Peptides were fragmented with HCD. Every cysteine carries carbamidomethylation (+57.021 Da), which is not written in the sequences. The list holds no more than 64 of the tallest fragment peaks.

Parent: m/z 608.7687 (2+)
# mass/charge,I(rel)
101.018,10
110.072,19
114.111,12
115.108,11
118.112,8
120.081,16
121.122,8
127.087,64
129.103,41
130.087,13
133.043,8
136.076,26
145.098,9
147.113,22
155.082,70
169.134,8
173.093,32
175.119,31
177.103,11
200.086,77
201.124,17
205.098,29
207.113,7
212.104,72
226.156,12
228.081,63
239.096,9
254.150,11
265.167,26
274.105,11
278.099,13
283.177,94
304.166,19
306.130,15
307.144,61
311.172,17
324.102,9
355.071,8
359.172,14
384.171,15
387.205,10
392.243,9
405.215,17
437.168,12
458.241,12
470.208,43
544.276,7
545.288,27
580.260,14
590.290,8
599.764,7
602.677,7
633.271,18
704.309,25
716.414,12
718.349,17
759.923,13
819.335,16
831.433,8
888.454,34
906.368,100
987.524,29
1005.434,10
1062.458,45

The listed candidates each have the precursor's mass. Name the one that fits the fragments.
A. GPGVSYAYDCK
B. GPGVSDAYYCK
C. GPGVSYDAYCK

Chosen: B (GPGVSDAYYCK).

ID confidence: 99%
Assignments: 127.087 a(2); 129.103 y(1)-H2O; 130.087 y(1)-NH3; 133.043 imm. C(cam); 136.076 imm. Y; 147.113 y(1); 155.082 b(2); 212.104 b(3); 254.150 int. PGV; 274.105 int. SDA; 283.177 a(4); 307.144 y(2); 311.172 b(4); 324.102 int. YC; 437.168 int. SDAY; 470.208 y(3); 580.260 y(10) 2+; 599.764 parent-H2O 2+; 633.271 y(4); 704.309 y(5); 819.335 y(6); 906.368 y(7); 1005.434 y(8); 1062.458 y(9)